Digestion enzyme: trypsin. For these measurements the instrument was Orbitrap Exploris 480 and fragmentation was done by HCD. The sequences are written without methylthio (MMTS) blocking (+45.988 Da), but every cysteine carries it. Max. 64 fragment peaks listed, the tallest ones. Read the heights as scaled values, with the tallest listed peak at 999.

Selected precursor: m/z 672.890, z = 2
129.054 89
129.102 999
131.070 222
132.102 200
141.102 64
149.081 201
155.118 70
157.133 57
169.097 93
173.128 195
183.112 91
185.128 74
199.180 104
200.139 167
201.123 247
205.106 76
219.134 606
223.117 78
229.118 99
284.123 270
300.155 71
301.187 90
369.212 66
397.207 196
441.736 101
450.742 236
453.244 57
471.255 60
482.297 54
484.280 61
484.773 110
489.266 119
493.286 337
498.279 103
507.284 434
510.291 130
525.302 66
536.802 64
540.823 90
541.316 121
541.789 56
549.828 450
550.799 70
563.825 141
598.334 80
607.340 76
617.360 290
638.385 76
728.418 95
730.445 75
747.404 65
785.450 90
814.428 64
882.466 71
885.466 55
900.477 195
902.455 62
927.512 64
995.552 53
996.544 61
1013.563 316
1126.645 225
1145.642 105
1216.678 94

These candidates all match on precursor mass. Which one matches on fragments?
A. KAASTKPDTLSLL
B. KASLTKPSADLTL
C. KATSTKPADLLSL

Option C, KATSTKPADLLSL.

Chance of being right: 99%
Fragment ions: 132.102 [y1], 141.102 [internal PA-CO], 169.097 [internal PA], 183.112 [b2-NH3], 200.139 [b2], 201.123 [y2-H2O], 219.134 [y2], 229.118 [internal DL], 284.123 [internal PAD], 300.155 [internal ADL], 301.187 [b3], 397.207 [internal PADL], 441.736 [b9-H2O 2+], 450.742 [b9 2+], 471.255 [b5-H2O], 489.266 [b5], 498.279 [b10-H2O 2+], 507.284 [b10 2+], 510.291 [internal PADLL], 563.825 [b11 2+], 598.334 [b12-H2O 2+], 607.340 [b12 2+], 617.360 [b6], 728.418 [y7], 785.450 [b8], 882.466 [b9-H2O], 900.477 [b9], 995.552 [b10-H2O], 996.544 [b10-NH3], 1013.563 [b10], 1126.645 [b11], 1145.642 [y11], 1216.678 [y12]